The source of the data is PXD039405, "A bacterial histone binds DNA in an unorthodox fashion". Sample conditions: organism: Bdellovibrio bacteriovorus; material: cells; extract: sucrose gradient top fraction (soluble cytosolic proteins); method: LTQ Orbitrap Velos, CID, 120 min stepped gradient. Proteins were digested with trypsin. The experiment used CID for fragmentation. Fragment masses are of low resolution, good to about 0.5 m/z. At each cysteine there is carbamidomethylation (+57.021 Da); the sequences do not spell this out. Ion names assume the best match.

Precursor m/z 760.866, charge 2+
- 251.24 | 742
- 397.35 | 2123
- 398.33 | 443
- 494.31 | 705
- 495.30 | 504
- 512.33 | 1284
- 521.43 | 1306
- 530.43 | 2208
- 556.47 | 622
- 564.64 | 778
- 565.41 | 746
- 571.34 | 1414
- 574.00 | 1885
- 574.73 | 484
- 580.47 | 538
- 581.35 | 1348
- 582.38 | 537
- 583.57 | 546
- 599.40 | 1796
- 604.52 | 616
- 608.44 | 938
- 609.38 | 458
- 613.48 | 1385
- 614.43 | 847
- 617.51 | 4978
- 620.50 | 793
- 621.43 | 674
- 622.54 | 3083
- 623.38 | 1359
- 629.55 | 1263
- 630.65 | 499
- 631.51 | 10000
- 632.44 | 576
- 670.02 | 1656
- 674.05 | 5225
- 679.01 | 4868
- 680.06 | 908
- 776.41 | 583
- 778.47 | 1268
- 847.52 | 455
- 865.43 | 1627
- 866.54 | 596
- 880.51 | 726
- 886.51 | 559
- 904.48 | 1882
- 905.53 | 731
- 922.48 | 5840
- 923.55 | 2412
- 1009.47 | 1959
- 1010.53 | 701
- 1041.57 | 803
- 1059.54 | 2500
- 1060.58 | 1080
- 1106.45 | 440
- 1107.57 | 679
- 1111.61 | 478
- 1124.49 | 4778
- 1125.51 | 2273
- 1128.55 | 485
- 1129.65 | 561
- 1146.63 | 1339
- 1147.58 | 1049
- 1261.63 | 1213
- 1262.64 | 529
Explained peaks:
b(11)++	631.51
y(8)	922.48
b(12)-H2O++	679.01
b(10)	1124.49
y(9)	1059.54
y(8) isotope	923.55
b(10) isotope	1125.51
y(9)++	530.43
y(3)	397.35
b(9)	1009.47
y(10)++	574.00
y(8)-H2O	904.48
b(5)	599.40
y(7)	865.43
a(5)	571.34
b(5)-H2O	581.35
y(10)	1146.63
y(9)-H2O++	521.43
y(4)	512.33
y(6)	778.47
b(11)	1261.63
y(9) isotope	1060.58
y(10) isotope	1147.58
y(9)-H2O	1041.57
b(8)	880.51
y(4)-H2O	494.31
b(9) isotope	1010.53
b(10)-NH3	1107.57
y(7) isotope	866.54
b(11) isotope	1262.64
y(10)-H2O	1128.55
y(7)-H2O	847.52
y(3) isotope	398.33
b(10)-H2O	1106.45
Assignment: LNFSHGSHEDHLK (confidence 99%)
Modified residues: none
Formula: C66H97N21O21
Calculated mass: 1519.7168 Da
Share of listed intensity explained: 66%
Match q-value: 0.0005